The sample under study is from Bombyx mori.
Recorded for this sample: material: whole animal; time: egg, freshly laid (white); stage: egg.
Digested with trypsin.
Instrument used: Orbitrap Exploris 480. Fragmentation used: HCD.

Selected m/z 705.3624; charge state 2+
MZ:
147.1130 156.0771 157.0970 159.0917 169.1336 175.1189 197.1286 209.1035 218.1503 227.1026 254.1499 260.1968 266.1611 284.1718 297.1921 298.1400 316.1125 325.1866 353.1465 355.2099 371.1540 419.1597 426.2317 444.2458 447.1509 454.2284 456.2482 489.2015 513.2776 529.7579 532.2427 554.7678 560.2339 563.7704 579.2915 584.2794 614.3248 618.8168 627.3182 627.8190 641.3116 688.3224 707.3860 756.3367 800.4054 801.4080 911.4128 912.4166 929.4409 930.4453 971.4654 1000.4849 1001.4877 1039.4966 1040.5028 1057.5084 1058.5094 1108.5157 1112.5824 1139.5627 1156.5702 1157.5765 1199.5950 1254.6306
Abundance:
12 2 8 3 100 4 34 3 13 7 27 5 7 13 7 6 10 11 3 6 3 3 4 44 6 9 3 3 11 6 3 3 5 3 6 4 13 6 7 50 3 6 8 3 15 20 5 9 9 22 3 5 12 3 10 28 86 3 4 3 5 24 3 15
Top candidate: GVPVGAEWTGTAHK
Probability correct: 99%
Not ruled out: n/a
Modifications: none | Monoisotopic mass: 1408.7099 Da | Mass error: +0.2 ppm | Bonds covered: 11 of 13 | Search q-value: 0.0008 | Observed mass: 1408.710 Da | Cleavage: one end was not made by the enzyme | Order taken from the database: G1-V2, G10-T11
Marked peaks:
- 1057.5084: y10
- 254.1499: b3
- 800.4054: y7
- 614.3248: y6
- 284.1718: y2
- 147.1130: y1
- 513.2776: y5
- 325.1866: PVGA internal
- 454.2284: PVGAE internal
- 912.4166: y8-NH3
- 929.4409: y8
- 157.0970: b2
- 627.3182: y12 2+
- 266.1611: y2-H2O
- 355.2099: y3
- 1156.5702: y11
- 1000.4849: y9
- 1039.4966: y10-H2O
- 159.0917: immonium W